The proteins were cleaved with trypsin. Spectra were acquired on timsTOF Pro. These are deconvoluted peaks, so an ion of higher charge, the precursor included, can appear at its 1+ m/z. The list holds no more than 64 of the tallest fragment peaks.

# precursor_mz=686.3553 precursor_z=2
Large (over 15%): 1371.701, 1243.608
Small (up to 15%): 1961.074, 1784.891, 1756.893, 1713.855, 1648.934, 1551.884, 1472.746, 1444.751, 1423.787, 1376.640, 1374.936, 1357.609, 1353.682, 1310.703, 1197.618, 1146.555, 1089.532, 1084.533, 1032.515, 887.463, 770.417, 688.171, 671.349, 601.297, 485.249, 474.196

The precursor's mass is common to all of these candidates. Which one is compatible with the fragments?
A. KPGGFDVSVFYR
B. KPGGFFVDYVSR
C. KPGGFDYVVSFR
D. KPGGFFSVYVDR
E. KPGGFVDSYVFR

KPGGFDVSVFYR, candidate A. Count of matched b and y ions: 8 for A, 4 for B, 5 for C, 4 for D and 5 for E.

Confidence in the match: almost certain, 99%
What each peak is: 474.196 -> internal-PGGFD | 485.249 -> y3 | 671.349 -> y5 | 770.417 -> y6 | 887.463 -> b9 | 1032.515 -> y8 | 1089.532 -> y9 | 1146.555 -> y10 | 1243.608 -> y11 | 1371.701 -> precursor